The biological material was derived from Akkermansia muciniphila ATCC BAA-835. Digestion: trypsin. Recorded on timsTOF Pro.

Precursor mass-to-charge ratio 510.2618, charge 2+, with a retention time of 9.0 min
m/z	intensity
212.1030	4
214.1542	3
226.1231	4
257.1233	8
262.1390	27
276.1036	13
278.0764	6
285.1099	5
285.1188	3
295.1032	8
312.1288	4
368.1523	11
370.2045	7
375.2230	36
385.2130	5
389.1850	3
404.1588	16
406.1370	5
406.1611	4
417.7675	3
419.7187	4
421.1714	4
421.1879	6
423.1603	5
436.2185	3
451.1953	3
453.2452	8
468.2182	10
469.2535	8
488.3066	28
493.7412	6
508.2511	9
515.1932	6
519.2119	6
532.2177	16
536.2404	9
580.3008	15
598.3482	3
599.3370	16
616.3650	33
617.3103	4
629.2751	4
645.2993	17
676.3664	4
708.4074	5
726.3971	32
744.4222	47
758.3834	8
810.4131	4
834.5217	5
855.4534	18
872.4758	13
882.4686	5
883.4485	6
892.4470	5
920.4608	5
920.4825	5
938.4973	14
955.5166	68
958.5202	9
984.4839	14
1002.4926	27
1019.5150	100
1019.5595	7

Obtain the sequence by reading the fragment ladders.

The precursor is at m/z 510.2618, its charge is 2+, and its neutral mass is 1018.509 Da.

Take water plus a proton (19.018) as the start and read the y series from the C-terminus:
y2 262.1390: +243.1212 = a mass that would fit D + K, or R + S
y3 375.2230: +113.0840 = L/I
y4 488.3066: +113.0836 = L/I
y5 616.3650: +128.0584 = Q
y6 744.4222: +128.0572 = Q
y7 872.4758: +128.0536 = Q
Gap between the last y ion and the whole peptide (MH+): 147.04 = M(+15.99)

Starting from a proton (1.007), the b series reads from the N-terminus:
b2 276.1036: +275.0963 = a mass that would fit M(+15.99) + Q
b3 404.1588: +128.0552 = Q
b4 532.2177: +128.0589 = Q
b5 645.2993: +113.0816 = L/I
b6 758.3834: +113.0841 = L/I
MH+ - H2O - last b ion: 243.12 = a mass that would fit D + K, or R + S

Sequence with mass gaps: M[+15.9949]QQQLL<gap 243.1212>. Any L could be I.

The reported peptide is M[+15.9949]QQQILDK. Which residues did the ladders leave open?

DK weighs 243.122, for the gap of 243.1212.
Total: 1018.512 Da calculated, 1018.509 Da from the precursor.

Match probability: 0.99
Fragment ions:
y2 +DK	262.14
y3 +L	375.22
y4 +I	488.31
y5 +Q	616.37
y6 +Q	744.42
y7 +Q	872.48
b2 +M[+15.9949]Q	276.10
b3 +Q	404.16
b4 +Q	532.22
b5 +I	645.30
b6 +L	758.38
y5-H2O	598.35
y5-NH3	599.34
y7-NH3	855.45
b2-CH4SO	212.10
b4-CH4SO	468.22
b4-NH3	515.19
a5	617.31
parent	1019.52
int. QQI	370.20